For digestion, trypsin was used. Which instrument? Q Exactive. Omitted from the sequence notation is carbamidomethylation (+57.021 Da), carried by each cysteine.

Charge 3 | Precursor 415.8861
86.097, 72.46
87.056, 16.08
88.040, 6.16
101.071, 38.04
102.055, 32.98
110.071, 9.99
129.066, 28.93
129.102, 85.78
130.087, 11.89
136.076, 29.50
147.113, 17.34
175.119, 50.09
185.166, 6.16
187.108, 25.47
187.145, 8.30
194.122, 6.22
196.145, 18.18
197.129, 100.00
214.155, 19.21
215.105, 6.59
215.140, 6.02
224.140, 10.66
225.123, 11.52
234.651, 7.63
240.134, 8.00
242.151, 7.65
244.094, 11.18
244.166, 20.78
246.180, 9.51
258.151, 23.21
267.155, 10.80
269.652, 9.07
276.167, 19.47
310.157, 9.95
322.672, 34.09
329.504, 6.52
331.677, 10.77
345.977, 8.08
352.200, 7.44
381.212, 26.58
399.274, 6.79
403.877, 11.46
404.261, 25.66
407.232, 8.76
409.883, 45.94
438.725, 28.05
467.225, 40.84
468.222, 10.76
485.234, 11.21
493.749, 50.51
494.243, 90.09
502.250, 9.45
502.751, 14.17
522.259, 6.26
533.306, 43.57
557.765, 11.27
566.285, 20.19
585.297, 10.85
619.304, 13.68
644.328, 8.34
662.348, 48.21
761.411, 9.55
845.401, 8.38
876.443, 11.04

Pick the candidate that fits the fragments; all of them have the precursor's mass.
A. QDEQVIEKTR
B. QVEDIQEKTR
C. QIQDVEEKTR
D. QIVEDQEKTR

It is C, QIQDVEEKTR. The counts of b and y ions that match are 6 for A, 6 for B, 14 for C and 8 for D.

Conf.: 99%
Assignments:
- imm. L/I, 86.10
- imm. D, 88.04
- a1, 101.07
- imm. E, 102.06
- y1, 175.12
- internal-DV-28, 187.11
- y3-17^2, 194.12
- a2, 214.16
- internal-DV, 215.11
- b2-18, 224.14
- b2-17, 225.12
- b2, 242.15
- internal-QD, 244.09
- y4-18^2, 258.15
- y4^2, 267.16
- y2, 276.17
- y5-18^2, 322.67
- y5^2, 331.68
- b3-18, 352.20
- y6^2, 381.21
- y3, 404.26
- precursor-18^3, 409.88
- y7^2, 438.73
- b4-18, 467.23
- b4, 485.23
- y8-18^2, 493.75
- y8-17^2, 494.24
- y8^2, 502.75
- y4, 533.31
- y5-18, 644.33
- y5, 662.35
- y6, 761.41
- y7, 876.44